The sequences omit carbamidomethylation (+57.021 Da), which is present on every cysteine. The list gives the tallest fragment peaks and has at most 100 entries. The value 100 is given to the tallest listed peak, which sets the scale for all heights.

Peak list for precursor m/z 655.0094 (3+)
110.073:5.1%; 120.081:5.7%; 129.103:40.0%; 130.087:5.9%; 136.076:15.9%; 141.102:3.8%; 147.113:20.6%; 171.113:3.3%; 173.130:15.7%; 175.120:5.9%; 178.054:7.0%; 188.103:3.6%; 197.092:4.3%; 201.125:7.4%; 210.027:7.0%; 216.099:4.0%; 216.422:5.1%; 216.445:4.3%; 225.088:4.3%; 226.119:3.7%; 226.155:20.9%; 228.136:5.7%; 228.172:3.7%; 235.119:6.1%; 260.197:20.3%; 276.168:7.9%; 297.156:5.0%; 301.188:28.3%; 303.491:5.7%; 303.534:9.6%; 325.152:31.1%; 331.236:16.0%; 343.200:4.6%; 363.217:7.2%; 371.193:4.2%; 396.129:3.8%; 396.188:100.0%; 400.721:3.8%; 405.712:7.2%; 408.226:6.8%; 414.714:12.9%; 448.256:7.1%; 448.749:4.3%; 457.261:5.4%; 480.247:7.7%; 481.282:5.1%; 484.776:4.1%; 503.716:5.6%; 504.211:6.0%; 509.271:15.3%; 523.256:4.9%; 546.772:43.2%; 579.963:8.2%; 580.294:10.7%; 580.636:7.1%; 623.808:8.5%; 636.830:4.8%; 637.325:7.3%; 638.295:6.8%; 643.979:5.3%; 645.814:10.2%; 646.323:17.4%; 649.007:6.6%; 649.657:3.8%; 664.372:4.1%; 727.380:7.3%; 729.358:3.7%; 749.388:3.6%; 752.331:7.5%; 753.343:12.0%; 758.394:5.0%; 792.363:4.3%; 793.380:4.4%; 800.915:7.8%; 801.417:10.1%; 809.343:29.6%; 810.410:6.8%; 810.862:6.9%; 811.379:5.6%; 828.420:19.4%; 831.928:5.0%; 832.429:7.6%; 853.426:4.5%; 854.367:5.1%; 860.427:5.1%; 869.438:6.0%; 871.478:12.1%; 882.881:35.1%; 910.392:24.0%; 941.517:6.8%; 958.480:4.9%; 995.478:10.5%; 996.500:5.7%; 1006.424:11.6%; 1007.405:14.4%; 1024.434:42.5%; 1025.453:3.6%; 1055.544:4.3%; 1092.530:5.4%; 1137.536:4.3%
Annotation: imm(H) = 110.073; imm(F) = 120.081; y1-H2O = 129.103; y1-NH3 = 130.087; imm(Y) = 136.076; y1 = 147.113; b2 = 226.155; y3 = 301.188; b3 = 363.217; b7++ = 400.721; y4 = 448.256; b9++ = 484.776; PDKPA internal = 509.271; y10++ = 546.772; y16+++ = 579.963; y16+++ iso1 = 580.294; prec-H2O+++ = 649.007; b14-H2O++ = 749.388; b14++ = 758.394; y15++ = 800.915; y15++ iso1 = 801.417; b15++ = 831.928; b15++ iso1 = 832.429; y16-H2O++ = 860.427; y16++ = 869.438; b8 = 871.478; y9 = 995.478; y10 = 1092.530
Proposed peptides:
* KPHPDKPAPPDYTAFPGK, 0.90
Mods: none
Molecular formula: C92H135N23O25
Error: +3.3 ppm
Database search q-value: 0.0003
Protein: C-type cytochrome (KB449_11090, A0ABT6TF90)
Position in protein: 22-39
Order taken from the database: K1-P2, P4-P7, P10-A14, P16-G17

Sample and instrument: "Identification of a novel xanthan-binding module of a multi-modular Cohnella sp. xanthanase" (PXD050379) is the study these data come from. Taxon: Cohnella sp. Sample conditions: strain: 56 VKM B-36720; genome: JAZDQE000000000; material: culture supernatant (secretome); extract: in-gel tryptic digest. Peptides were generated by digestion with trypsin. Note that the data were acquired on Q Exactive HF with HCD fragmentation.